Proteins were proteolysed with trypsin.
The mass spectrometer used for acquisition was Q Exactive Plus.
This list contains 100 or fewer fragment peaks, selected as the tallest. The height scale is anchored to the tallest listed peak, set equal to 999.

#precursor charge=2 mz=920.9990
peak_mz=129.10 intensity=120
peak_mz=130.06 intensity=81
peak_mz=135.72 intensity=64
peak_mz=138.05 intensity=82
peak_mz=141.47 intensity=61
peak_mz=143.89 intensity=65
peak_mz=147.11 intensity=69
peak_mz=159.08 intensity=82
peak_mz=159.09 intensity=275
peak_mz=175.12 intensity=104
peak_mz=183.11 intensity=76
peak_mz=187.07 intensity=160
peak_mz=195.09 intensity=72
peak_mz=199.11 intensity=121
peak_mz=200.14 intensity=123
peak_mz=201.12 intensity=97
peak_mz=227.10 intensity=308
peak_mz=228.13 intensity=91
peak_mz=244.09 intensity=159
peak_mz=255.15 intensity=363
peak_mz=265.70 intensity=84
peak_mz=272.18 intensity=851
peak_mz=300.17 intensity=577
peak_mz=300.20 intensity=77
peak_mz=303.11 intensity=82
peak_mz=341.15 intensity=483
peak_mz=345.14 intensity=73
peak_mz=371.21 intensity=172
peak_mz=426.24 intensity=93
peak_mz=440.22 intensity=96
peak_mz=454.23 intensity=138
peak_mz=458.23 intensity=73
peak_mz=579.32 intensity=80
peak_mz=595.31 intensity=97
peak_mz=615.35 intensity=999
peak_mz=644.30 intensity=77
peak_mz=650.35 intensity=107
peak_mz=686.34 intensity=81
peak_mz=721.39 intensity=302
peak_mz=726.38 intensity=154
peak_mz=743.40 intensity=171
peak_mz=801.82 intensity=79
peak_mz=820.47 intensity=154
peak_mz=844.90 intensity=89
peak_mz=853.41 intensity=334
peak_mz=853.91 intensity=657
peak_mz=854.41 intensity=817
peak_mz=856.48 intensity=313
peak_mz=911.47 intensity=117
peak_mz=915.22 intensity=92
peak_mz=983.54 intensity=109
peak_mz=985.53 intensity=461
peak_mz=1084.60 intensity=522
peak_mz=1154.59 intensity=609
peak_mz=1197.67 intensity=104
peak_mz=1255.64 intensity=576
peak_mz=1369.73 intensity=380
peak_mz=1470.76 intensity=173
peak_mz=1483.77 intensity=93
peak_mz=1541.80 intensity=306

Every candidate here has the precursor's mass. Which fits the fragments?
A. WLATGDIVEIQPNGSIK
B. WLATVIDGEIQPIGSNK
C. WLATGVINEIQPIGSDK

It is A, WLATGDIVEIQPNGSIK. b and y ions matched to peaks: 13 for A, 10 for B and 6 for C.

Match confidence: strong
Peak identities:
m/z 615.35: y6
m/z 272.18: a2
m/z 300.17: b2
m/z 1084.60: y10
m/z 985.53: y9
m/z 1369.73: y13
m/z 856.48: y8
m/z 1541.80: y15
m/z 159.09: immonium W
m/z 1470.76: y14
m/z 371.21: b3
m/z 743.40: y7
m/z 726.38: y7-NH3
m/z 129.10: y1-H2O
m/z 1197.67: y11
m/z 201.12: int(SI)
m/z 159.08: int(TG)
m/z 644.30: b6
m/z 183.11: int(SI-H2O)
m/z 147.11: y1